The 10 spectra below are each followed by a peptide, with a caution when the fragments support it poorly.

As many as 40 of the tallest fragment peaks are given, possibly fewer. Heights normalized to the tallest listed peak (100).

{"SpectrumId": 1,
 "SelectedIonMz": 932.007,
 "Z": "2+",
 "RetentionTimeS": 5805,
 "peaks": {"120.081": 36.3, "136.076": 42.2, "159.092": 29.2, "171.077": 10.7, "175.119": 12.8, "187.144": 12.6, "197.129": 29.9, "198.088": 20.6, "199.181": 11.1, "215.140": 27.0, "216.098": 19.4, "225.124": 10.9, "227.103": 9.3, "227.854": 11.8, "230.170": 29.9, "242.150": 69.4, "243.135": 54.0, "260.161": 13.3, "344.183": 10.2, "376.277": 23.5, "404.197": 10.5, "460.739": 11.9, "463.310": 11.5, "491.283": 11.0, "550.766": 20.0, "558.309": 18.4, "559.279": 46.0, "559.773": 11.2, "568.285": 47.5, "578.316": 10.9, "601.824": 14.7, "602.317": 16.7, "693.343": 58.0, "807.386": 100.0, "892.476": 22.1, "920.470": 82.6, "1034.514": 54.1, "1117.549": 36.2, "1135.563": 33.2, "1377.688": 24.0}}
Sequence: [TMT6plex]-FNSDNLNTLELLQL [99%]
Chemical formula: C80[13C]4H136N19[15N]O27
Share of listed intensity explained: 67%
Residues whose order the peaks leave open: F1-N2, L9-E10, Q13-L14
Identified fragments: imm(F) = 120.08, internal TL-CO = 187.14, internal TL-H2O = 197.13, internal NT-H2O = 198.09, internal TL = 215.14, internal NT = 216.10, tag ion = 230.17, y2-H2O = 242.15, y2-NH3 = 243.14, y2 = 260.16, internal TLE = 344.18, b2 = 491.28, b3 = 578.32, b4 = 693.34, b5 = 807.39, a6 = 892.48, b6 = 920.47, b7 = 1034.51, b8-H2O = 1117.55, b8 = 1135.56, b10 = 1377.69

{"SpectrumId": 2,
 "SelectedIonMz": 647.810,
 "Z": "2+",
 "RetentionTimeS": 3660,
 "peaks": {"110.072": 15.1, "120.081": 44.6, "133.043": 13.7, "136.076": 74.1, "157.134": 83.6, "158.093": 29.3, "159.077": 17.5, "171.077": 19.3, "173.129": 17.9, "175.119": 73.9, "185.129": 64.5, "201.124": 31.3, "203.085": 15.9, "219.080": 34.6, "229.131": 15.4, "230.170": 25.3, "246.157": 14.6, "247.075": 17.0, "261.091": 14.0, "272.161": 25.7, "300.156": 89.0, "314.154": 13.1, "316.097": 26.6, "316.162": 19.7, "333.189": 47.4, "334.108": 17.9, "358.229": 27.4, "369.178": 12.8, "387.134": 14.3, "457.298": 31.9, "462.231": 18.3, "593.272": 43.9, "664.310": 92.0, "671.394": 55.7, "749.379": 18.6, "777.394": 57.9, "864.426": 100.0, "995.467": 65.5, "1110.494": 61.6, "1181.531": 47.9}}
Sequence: IADMSLAMESAR [99%]
Chemical formula: C52H91N15O19S2
Share of listed intensity explained: 76%
Protein's organism: Drosophila melanogaster
Residues whose order the peaks leave open: none
Identified fragments: a2 = 157.13, y1-NH3 = 158.09, internal SA = 159.08, internal SL-CO = 173.13, y1 = 175.12, b2 = 185.13, internal SL = 201.12, internal AM = 203.09, internal MS = 219.08, y2-NH3 = 229.13, y2 = 246.16, internal DM = 247.08, internal ME = 261.09, a3 = 272.16, b3 = 300.16, internal DMS-H2O = 316.10, y3-NH3 = 316.16, y3 = 333.19, internal DMS = 334.11, y4 = 462.23, y5 = 593.27, y6 = 664.31, y7 = 777.39, y8 = 864.43, y9 = 995.47, y10 = 1110.49, y11 = 1181.53

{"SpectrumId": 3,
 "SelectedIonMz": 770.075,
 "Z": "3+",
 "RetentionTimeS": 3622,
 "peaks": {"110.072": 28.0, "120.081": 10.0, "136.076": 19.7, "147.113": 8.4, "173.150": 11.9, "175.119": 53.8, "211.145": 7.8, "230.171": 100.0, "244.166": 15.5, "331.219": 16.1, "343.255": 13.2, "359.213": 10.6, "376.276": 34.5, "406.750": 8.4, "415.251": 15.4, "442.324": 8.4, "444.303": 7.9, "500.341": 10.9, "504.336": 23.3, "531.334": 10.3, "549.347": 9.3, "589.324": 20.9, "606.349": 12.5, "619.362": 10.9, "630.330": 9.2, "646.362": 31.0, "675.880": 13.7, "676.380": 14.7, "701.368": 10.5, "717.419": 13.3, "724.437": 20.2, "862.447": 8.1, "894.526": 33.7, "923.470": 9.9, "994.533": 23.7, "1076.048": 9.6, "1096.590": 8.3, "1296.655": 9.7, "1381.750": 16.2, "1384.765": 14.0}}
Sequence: [TMT6plex]-Q[Deamidated]AAEAAADNVEQRPLPLER [55%]
Identified fragments: y1 = 175.12, tag ion = 230.17, a1 = 331.22, b1 = 359.21, b4 = 630.33, y11++ = 675.88, y11++ 13C = 676.38, b5 = 701.37, y6 = 724.44

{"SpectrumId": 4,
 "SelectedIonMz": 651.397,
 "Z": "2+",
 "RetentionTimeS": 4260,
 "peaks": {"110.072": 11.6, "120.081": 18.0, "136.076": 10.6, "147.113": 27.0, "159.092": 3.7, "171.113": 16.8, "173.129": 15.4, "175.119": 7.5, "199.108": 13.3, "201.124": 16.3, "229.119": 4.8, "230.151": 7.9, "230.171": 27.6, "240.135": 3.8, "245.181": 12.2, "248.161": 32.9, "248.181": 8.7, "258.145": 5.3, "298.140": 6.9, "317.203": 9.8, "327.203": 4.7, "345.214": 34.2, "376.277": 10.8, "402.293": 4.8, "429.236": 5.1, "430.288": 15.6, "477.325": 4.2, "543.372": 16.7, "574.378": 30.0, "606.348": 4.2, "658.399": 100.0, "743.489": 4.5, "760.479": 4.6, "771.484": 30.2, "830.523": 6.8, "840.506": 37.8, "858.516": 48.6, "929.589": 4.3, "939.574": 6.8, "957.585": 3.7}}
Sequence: SLLDISVPTK[TMT6plex] [90%]
Chemical formula: C56[13C]4H105N12[15N]O18
Share of listed intensity explained: 18%
Protein's organism: Drosophila melanogaster
Residues whose order the peaks leave open: S1-L2, L3-D4, S6-V7
Identified fragments: a2 = 173.13, b2 = 201.12, tag ion = 230.17, y1 = 376.28, b4 = 429.24, y2 = 477.33, y3 = 574.38, y5 = 760.48

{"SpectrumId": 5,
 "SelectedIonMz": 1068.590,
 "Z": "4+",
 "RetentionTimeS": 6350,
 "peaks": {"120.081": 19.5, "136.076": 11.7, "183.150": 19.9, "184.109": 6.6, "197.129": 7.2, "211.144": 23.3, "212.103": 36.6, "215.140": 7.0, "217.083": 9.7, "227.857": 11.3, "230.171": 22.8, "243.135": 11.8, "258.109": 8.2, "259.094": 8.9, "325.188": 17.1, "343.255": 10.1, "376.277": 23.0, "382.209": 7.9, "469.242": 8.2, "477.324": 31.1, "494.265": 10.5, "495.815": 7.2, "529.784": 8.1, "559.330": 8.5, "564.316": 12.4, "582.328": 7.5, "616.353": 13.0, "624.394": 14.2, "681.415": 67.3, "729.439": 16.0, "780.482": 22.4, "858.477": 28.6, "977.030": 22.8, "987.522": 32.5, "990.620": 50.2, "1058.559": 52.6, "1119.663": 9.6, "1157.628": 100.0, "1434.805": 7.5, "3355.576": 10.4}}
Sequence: [TMT6plex]-ISEGLEEAVPNLGSIILTGNNLQELSDLEPLVGFTK[TMT6plex] selected as M+3 [85%]
Chemical formula: C185[13C]8H317N43[15N]2O62
Share of listed intensity explained: 89%
Protein's organism: Drosophila melanogaster
Residues whose order the peaks leave open: S2-E3, P10-L25, S26-L28, P30-L31
Identified fragments: imm(F) = 120.08, internal PL-CO = 183.15, internal PN-CO = 184.11, internal VP = 197.13, internal PL = 211.14, internal PN = 212.10, internal LT = 215.14, internal SE = 217.08, tag ion = 230.17, internal LE = 243.14, internal QE = 258.11, internal EE = 259.09, internal PNL = 325.19, b1 = 343.26, y1 = 376.28, internal AVPN = 382.21, internal PNLGS = 469.24, y2 = 477.32, y7++ = 495.82, b3 = 559.33, internal PNLGSI = 582.33, b4 = 616.35, y3 = 624.39, y4 = 681.42, b5 = 729.44, y5 = 780.48, b6 = 858.48, b7 = 987.52, y7 = 990.62, b8 = 1058.56, y8 = 1119.66, b9 = 1157.63, y11 = 1434.81

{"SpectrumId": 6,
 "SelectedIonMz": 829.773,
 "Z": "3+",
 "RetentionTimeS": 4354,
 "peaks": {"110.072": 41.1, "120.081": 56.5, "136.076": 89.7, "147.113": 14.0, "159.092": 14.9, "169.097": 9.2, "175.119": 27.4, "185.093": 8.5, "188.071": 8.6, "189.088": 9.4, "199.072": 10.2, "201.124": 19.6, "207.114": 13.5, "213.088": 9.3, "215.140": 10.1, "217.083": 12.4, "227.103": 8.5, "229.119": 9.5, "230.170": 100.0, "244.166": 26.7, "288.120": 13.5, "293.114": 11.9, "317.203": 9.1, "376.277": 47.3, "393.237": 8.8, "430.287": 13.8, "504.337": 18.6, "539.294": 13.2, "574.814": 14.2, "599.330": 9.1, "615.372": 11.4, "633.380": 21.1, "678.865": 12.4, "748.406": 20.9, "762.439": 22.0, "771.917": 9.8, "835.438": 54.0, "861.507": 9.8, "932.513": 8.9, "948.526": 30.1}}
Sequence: K[TMT6plex]FQEVSEAYEVLSDEQK[TMT6plex] [65%]; [TMT6plex]-KFQEVSEAYEVLSDEQK[TMT6plex] [35%]
Too few site-determining ions to place the modification firmly.
Identified fragments for the leading candidate: imm(F) = 120.08, imm(Y) = 136.08, internal SE-CO = 189.09, internal SE-H2O = 199.07, internal LS = 201.12, internal SE = 217.08, internal EV = 229.12, tag ion = 230.17, b2-H2O++ = 244.17, internal SEA = 288.12, internal YE = 293.11, b3++ = 317.20, y1 = 376.28, y2 = 504.34, b7++ = 539.29, b8++ = 574.81, y3-H2O = 615.37, y4 = 748.41, b4 = 762.44, y5 = 835.44, b5 = 861.51

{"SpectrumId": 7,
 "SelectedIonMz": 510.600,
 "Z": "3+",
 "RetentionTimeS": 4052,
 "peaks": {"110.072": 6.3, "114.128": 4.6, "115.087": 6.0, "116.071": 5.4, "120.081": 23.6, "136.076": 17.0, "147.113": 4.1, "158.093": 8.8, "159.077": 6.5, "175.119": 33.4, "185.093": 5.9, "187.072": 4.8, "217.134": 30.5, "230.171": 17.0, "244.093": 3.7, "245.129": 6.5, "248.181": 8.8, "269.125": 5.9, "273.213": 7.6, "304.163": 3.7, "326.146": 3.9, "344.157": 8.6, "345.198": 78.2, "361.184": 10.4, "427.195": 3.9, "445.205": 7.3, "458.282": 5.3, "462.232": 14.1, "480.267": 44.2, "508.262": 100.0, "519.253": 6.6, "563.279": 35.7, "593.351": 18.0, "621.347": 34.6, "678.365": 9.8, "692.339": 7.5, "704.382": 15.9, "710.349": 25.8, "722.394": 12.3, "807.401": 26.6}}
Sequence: [TMT6plex]-DYITPFTTGER selected as M+1 [99%]
Chemical formula: C66[13C]4H106N15[15N]O22
Share of listed intensity explained: 87%
Protein's organism: Drosophila melanogaster
Residues whose order the peaks leave open: none
Identified fragments: imm(F) = 120.08, imm(Y) = 136.08, y1-NH3 = 158.09, internal TG = 159.08, y1 = 175.12, internal GE = 187.07, internal PF-CO = 217.13, tag ion = 230.17, internal PF = 245.13, y2 = 304.16, y3-NH3 = 344.16, b1 = 345.20, y3 = 361.18, y4-NH3 = 445.21, y4 = 462.23, a2 = 480.27, b2 = 508.26, y5 = 563.28, a3 = 593.35, b3 = 621.35, y6-H2O = 692.34, b4-H2O = 704.38, y6 = 710.35, b4 = 722.39, y7 = 807.40

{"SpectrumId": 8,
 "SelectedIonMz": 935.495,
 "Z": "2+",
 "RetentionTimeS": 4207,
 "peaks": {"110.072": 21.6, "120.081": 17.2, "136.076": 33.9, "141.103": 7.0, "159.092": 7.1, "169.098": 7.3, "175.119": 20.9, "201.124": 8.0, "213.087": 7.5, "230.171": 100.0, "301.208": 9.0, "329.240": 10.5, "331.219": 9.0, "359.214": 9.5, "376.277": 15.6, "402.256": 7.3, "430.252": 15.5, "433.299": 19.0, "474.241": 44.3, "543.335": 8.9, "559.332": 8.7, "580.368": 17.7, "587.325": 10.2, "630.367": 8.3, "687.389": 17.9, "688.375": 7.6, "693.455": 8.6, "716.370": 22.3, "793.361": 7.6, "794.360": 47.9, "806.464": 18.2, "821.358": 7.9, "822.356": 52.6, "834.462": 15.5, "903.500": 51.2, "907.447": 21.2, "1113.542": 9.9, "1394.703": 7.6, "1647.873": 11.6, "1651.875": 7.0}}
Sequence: [TMT6plex]-EDIEM[Oxidation]ANQLFGK[TMT6plex] selected as M+1 [99%]
Chemical formula: C76[13C]8H135N17[15N]2O26S
Share of listed intensity explained: 39%
Protein's organism: Drosophila melanogaster
Residues whose order the peaks leave open: M5-Q8
Identified fragments: imm(F) = 120.08, tag ion = 230.17, a1 = 331.22, b1 = 359.21, y1 = 376.28, y2 = 433.30, b2 = 474.24, a3 = 559.33, y3 = 580.37, b3 = 587.33, a4 = 688.38, y4 = 693.46, b4 = 716.37

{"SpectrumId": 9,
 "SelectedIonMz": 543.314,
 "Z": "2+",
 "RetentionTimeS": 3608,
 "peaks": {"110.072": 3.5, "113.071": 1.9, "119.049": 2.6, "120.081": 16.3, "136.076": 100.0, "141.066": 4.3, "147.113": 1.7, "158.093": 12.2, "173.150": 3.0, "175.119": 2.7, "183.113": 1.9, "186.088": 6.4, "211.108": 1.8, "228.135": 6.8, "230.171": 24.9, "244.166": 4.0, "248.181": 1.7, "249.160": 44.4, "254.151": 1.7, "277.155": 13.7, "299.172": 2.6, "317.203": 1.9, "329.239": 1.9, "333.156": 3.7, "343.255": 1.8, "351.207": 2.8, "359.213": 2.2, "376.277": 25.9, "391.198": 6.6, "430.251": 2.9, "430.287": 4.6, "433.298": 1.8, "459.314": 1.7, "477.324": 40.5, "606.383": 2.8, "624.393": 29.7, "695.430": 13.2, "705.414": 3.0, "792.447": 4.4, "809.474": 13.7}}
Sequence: YLNAFTK[TMT6plex] [99%]
Chemical formula: C49[13C]4H81N10[15N]O13
Share of listed intensity explained: 87%
Protein's organism: Drosophila melanogaster
Residues whose order the peaks leave open: Y1-L2
Identified fragments: imm(F) = 120.08, imm(Y) = 136.08, internal NA-CO = 158.09, internal NA = 186.09, internal LN = 228.14, tag ion = 230.17, a2 = 249.16, b2 = 277.16, internal LNA = 299.17, internal NAF = 333.16, y1 = 376.28, b3 = 391.20, y2-H2O = 459.31, y2 = 477.32, y3-H2O = 606.38, y3 = 624.39, y4 = 695.43, y5-NH3 = 792.45, y5 = 809.47

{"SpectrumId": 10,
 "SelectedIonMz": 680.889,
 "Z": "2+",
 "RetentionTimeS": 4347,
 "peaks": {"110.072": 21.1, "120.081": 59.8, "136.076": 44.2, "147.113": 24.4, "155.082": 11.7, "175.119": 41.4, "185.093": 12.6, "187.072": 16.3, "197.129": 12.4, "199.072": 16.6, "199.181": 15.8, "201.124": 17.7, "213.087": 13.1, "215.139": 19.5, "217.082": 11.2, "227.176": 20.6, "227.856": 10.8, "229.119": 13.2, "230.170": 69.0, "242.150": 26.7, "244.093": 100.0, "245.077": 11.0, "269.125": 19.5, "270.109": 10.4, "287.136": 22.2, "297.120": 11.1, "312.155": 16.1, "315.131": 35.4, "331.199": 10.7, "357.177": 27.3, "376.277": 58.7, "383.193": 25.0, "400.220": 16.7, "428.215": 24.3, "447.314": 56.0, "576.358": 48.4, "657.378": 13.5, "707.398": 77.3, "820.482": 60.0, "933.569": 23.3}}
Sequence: ADGALLLMEAK[TMT6plex] [99%]
Chemical formula: C57[13C]4H106N13[15N]O18S
Share of listed intensity explained: 62%
Protein's organism: Drosophila melanogaster
Residues whose order the peaks leave open: A1-D2
Identified fragments: b2 = 187.07, internal LL-CO = 199.18, internal LL = 227.18, tag ion = 230.17, internal GAL = 242.15, b3 = 244.09, a4 = 287.14, b4-H2O = 297.12, b4 = 315.13, internal DGAL = 357.18, y1 = 376.28, a5 = 400.22, b5 = 428.22, y2 = 447.31, y3 = 576.36, y4 = 707.40, y5 = 820.48, y6 = 933.57

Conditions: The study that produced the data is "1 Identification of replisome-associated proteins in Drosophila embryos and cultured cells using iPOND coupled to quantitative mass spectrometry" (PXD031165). The sample analysed here came from Drosophila melanogaster. iPOND (isolation of proteins on nascent DNA) coupled to TMT quantitative proteomics was used to identify replication fork-associated proteins in post-MZT Drosophila embryos and cultured S2 cells. EdU pulse-labelled samples were compared with thymidine chase controls across biological replicates multiplexed in one TMT experiment per system. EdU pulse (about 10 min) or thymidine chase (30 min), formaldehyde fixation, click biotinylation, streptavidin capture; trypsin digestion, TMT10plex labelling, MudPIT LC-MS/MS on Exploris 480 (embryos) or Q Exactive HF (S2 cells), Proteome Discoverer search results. Sample conditions: extract: iPOND streptavidin pull-down of EdU-labelled nascent chromatin; multiplexed conditions: EdU pulse and thymidine chase replicates. Digested with trypsin. The data were collected using HCD fragmentation.